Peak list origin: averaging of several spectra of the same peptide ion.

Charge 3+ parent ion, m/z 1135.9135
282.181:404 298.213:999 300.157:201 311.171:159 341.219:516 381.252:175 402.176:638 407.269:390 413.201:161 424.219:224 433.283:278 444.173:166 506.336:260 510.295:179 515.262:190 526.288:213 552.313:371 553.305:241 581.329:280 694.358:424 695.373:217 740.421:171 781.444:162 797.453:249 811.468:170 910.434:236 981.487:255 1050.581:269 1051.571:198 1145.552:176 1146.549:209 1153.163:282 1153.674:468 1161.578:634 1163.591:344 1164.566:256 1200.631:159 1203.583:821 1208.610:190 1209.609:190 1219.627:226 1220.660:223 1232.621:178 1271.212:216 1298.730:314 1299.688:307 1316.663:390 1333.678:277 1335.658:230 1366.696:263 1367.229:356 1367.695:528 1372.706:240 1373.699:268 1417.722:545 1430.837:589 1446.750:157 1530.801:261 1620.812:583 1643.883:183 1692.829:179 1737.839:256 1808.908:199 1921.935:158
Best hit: TNWLASPPLVVAYALAGN[Deamidated]MNINLASEPIGHDR, 25%; alternatively TNWLASPPLVVAYALAGNMN[Deamidated]INLASEPIGHDR, 20%; alternatively TNWLASPPLVVAYALAGNMNIN[Deamidated]LASEPIGHDR, 10%; alternatively TN[Deamidated]WLASPPLVVAYALAGNMNINLASEPIGHDR, 5%; alternatively anything else, 40%
Peak identities, assuming the first:
- y6, 694.358
- y8, 910.434
- y9, 981.487
- y11, 1208.610
- y26^2, 1367.229
- b3, 402.176
- b4, 515.262
- y13-H2O, 1417.722
- y31-H2O^2, 1643.883
- y6 iso1, 695.373
- y11 iso1, 1209.609

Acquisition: Organism of origin: Escherichia coli. The fragments were produced by HCD.